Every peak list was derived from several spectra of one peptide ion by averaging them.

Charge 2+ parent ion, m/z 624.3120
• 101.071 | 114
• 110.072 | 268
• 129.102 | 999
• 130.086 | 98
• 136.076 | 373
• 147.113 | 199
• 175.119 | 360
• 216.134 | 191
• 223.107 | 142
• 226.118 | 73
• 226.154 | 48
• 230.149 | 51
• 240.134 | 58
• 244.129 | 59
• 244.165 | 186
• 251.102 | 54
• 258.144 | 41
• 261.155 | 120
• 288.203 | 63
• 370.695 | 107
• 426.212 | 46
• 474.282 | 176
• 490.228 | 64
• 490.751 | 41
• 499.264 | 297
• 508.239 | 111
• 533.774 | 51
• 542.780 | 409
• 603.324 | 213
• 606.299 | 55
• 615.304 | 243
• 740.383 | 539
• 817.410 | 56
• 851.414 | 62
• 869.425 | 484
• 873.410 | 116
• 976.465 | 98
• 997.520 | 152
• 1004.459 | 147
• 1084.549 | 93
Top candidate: YSKEHEWLR (99%)
Modifications: none
Elemental formula: C57H82N16O16
Calculated monoisotopic mass: 1246.6095 Da
Share of listed intensity explained: 66%
Cleavages seen: 8 of 8
Protein match: Glycine cleavage system H protein (gcvH, P0A6T9)
Protein positions: 10-18
Order not shown by the fragments: none
Identified fragments: y1 175.119; y2 288.203; y3 474.282; y4 603.324; y5 740.383; y5++ 370.695; y6 869.425; y7 997.520; y7++ 499.264; y8 1084.549; y8++ 542.780; b2 251.102; b4 508.239; y6-H2O 851.414; y6-H2O++ 426.212; y7-NH3++ 490.751; y8-H2O++ 533.774; b4-H2O 490.228; a2 223.107; p-H2O++ 615.304; internal-SK 216.134; internal-KE-CO 230.149; internal-KE-H2O 240.134; internal-KE 258.144; imm. H 110.072; imm. Y 136.076

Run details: The material is from Escherichia coli. Note that fragmentation was by HCD.